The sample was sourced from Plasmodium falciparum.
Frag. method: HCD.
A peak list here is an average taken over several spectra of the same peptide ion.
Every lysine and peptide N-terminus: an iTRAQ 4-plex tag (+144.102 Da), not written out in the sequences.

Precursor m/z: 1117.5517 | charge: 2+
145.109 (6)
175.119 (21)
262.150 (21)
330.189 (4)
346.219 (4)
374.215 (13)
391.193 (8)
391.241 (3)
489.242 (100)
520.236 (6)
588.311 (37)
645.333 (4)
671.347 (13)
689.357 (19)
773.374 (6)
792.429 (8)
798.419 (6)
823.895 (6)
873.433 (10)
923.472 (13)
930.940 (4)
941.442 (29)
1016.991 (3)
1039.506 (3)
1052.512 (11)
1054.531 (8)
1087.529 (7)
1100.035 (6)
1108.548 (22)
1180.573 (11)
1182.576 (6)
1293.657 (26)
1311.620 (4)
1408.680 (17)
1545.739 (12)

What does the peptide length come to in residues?
Peptide length = 17 residues.

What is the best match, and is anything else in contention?
GTADVTHDLQEMKEESR
ID confidence: 0.99

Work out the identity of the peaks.
175.119,y1
262.150,y2
391.193,y3
520.236,y4
792.429,y5
923.472,y6
1052.512,y7
1180.573,y8
1293.657,y9
1408.680,y10
1545.739,y11
773.374,y11++
823.895,y12++
873.433,y13++
930.940,y14++
1016.991,y16++
374.215,b3
489.242,b4
588.311,b5
689.357,b6
941.442,b8
1054.531,b9
1182.576,b10
1311.620,b11
671.347,b6-H2O
346.219,a3
1108.548,precursor-H2O++
145.109,cleaved tag